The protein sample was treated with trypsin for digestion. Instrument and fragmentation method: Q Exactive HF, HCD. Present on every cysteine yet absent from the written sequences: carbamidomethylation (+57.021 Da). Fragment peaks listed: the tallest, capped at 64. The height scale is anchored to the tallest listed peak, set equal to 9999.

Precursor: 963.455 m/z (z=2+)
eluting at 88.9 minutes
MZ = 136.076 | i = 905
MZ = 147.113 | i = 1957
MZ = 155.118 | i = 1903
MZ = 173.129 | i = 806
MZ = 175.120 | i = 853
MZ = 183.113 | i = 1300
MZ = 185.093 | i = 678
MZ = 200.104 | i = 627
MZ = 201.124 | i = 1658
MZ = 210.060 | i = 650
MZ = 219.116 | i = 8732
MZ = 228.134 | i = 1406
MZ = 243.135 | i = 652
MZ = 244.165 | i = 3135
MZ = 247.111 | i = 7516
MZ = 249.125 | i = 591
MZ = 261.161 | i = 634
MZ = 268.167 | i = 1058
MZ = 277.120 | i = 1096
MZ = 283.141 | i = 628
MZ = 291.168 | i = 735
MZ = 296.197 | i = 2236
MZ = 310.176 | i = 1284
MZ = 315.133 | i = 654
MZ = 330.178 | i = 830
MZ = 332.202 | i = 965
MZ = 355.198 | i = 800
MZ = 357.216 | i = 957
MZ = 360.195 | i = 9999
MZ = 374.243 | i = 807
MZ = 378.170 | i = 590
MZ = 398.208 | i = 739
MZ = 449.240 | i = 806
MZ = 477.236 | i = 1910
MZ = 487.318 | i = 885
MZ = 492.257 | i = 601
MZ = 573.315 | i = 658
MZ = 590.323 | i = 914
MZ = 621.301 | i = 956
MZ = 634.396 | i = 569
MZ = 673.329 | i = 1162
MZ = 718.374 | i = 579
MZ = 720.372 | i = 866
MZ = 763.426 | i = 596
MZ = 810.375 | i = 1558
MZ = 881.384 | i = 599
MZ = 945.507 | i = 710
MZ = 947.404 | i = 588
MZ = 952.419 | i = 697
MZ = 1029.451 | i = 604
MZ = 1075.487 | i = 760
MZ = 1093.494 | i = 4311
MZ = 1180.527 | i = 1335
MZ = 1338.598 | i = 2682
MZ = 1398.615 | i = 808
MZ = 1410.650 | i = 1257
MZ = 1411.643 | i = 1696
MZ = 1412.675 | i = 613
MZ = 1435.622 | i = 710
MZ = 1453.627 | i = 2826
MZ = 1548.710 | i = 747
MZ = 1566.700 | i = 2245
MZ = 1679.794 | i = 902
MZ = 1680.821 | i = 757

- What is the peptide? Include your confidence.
  M(ox)VILDGTSPGEHSFEYK, probability 0.99

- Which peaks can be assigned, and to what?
  y1+ 147.11; y2+ 310.18; y6+ 810.38; y9+ 1093.49; y10+ 1180.53; y12+ 1338.60; y13+ 1453.63; y14+ 1566.70; y15+ 1679.79; b2+ 247.11; b3+ 360.20; y9-H2O+ 1075.49; y13-H2O+ 1435.62; y14-H2O+ 1548.71; b2-CH4SO+ 183.11; b3-CH4SO+ 296.20; a2+ 219.12; a3+ 332.20; SP internal 185.09; FE-CO internal 249.13; FE internal 277.12; Imm-Y 136.08

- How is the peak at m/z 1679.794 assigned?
  The peak at m/z 1679.794 is assigned to y15+, which represents the last 15 residues (ILDGTSPGEHSFEYK), charge 1+.

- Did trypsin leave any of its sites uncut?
  Missed sites: 0.

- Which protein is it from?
  Calponin-homology (CH) domain-containing protein (fln-1, U4PBJ9, Caenorhabditis elegans), residues 401 to 417.

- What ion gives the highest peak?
  m/z 360.195 = b3+; the first 3 residues (MVI), charge 1+.